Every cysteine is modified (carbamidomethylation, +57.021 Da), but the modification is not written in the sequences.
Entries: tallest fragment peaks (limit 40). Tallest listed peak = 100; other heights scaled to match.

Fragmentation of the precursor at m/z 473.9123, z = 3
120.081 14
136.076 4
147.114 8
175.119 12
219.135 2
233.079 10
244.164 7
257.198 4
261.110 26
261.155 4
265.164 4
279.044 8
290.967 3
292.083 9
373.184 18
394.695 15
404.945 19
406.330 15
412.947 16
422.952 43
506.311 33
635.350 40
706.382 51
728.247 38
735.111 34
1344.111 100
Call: SADNAAALAEFLAR
Posterior probability: 0.90
Intensity explained: 28%
Bonds covered: 4 of 13
Organism: Chlamydomonas reinhardtii
Measured neutral mass: 1418.715 Da
Ion assignments: 175.119 is y1, 506.311 is y4, 635.350 is y5, 706.382 is y6, 120.081 is imm F

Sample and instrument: The sample was taken from Chlamydomonas reinhardtii. The study examines how UV-B exposure changes the proteome of the green alga Chlamydomonas reinhardtii, with attention to photoprotection and light-harvesting complex proteins. Cells were exposed to UV-B or kept under a UV-B-blocking filter, both under dim white light, for 16 h, in three biological replicates each. Conditions of this sample: material: cells, membrane-enriched pellet; treatment: UV-B; time: 16 h; medium: High Salt Medium. The digest was prepared with trypsin. MS instrument: Q Exactive HF.